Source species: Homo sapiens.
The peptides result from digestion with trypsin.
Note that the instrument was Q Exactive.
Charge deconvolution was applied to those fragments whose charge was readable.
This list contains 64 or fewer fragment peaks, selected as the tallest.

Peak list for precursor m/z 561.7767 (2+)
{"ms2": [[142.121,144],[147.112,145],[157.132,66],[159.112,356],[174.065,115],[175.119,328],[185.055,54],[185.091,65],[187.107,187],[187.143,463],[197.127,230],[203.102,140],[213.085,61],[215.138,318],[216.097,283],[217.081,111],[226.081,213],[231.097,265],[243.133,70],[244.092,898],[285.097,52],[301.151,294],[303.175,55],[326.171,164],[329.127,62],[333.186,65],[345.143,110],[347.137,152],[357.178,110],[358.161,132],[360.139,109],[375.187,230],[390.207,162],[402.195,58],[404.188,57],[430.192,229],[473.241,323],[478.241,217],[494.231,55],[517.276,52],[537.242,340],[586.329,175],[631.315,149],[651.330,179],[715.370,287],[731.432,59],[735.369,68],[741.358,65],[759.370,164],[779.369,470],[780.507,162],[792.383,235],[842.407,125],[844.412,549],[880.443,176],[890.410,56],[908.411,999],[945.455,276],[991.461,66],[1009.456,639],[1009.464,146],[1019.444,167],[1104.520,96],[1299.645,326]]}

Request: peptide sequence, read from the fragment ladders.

Precursor record: m/z 561.7767 | charge 2+ | neutral mass 1121.539 Da.

y series | from C-terminus | start H2O + H+ (19.018):
y1 175.119: +156.101 = R
y(n) 303.175: +128.056 = a gap (could be Q, or A + G, in either order)
y(n) 390.207: +87.032 = S
y(n) 537.242: +147.035 = M(+15.99)
y(n) 779.369: +242.127 = a gap (could be E + L/I, or K + N, in either order)
y(n) 908.411: +129.042 = E
y(n) 1009.464: +101.053 = T
Whole peptide (MH+) minus the last y ion: 113.08 = L/I

These singly charged ions give only part of the sequence: LTE<242.127>M(+15.99)S<128.056>R. L = Leu or Ile.

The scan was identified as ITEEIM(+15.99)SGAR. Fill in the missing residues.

EI weighs 242.127, for the gap of 242.127.
GA weighs 128.059, for the gap of 128.056.
Peptide mass: 1121.539 Da (calculated).

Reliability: secure, 99%
Ions assigned: 175.119 is y1+, 187.143 is a2+, 197.127 is b2-H2O+, 215.138 is b2+, 216.097 is int(SGA), 303.175 is y3+, 326.171 is b3-H2O+, 360.139 is int(TEE), 390.207 is y4+, 473.241 is y5-CH4SO+, 537.242 is y5+, 586.329 is y6-CH4SO+, 715.370 is y7-CH4SO+, 779.369 is y7+, 844.412 is y8-CH4SO+, 908.411 is y8+, 945.455 is y9-CH4SO+, 1009.464 is y9+